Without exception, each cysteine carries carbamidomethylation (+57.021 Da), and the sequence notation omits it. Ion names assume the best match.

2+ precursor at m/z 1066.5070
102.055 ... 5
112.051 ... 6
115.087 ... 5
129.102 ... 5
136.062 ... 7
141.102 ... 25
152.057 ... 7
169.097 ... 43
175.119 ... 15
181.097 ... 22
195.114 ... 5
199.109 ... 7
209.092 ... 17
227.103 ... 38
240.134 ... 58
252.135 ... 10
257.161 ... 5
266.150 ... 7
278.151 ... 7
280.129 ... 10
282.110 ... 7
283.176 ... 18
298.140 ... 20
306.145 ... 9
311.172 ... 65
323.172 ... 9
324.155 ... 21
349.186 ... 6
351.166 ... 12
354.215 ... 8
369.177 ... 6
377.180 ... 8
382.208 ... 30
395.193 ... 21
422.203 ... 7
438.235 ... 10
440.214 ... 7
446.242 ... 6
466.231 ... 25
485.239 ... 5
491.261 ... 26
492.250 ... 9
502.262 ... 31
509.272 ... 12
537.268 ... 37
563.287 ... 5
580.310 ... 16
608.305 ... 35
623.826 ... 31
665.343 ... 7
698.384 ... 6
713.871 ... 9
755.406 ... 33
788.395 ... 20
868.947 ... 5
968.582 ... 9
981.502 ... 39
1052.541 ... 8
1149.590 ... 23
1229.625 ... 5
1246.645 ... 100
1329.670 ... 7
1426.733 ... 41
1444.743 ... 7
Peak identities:
imm E 102.055
a2 141.102
b2 169.097
y1 175.119
internal-PT-18 181.097
internal-PP 195.114
internal-PT 199.109
internal-PE-18 209.092
internal-PE 227.103
internal-PAA 240.134
internal-PPA 266.150
b3-18 280.129
b3 298.140
internal-PEP-18 306.145
internal-PAAA 311.172
internal-PEP 324.155
internal-EPAA 369.177
b4-18 377.180
b4 395.193
a5 438.235
b5 466.231
y4-17 485.239
internal-PPAPE 492.250
y4 502.262
a6 509.272
b6 537.268
a7 580.310
b7 608.305
y12^2 623.826
y13-98^2 665.343
y6 698.384
y14-98^2 713.871
y7 755.406
b9-98 788.395
y18-98^2 868.947
y9 981.502
y10 1052.541
y11 1149.590
y12-17 1229.625
y12 1246.645
y13-98 1329.670
y14-98 1426.733
Top hit: APEPAAAPT(ph)PPAPEGPVPTER (prob. 99%)
Modifications: phosphorylation on T9 | Chemical formula: C91H143N24O33P | Calculated mass: 2130.9987 Da | Precursor error: +0.4 ppm | Share of listed intensity explained: 82% | Organism: Neurospora crassa

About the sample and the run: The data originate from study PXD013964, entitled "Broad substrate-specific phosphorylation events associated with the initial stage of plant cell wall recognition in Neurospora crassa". Organism of origin: Neurospora crassa. Proteins were proteolysed with trypsin. Instrument for these spectra: Q Exactive.